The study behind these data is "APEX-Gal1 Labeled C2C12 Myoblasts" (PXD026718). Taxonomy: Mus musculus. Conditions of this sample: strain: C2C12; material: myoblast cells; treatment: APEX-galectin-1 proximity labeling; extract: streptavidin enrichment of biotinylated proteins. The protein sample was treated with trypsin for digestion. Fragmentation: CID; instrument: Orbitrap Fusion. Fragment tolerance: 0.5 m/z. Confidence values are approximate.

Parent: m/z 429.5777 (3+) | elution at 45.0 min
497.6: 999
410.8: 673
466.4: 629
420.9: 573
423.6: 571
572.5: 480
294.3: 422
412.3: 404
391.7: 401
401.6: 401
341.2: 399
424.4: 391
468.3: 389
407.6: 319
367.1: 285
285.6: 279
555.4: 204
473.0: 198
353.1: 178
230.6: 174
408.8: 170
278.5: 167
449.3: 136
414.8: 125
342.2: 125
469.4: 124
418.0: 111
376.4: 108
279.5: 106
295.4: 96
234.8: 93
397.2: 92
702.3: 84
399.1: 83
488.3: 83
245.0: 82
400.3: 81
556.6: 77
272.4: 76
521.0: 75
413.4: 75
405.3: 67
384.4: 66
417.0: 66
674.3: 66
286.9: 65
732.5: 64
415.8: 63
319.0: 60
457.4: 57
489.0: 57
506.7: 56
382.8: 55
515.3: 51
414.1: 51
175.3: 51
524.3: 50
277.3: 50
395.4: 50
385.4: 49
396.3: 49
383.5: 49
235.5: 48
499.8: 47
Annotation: 175.3: y1, 234.8: y4^2, 245.0: b4^2 or b6^3, 272.4: y2, 278.5: y5^2, 294.3: b2, 367.1: b6^2, 423.6: parent-H2O^3, 468.3: y4, 469.4: y4 isotope, 488.3: b4, 497.6: y9^2, 555.4: y5, 556.6: y5 isotope, 702.3: y6, 732.5: b6
Possible sequences:
#1 RHPPPFSPVPR: likely, 80%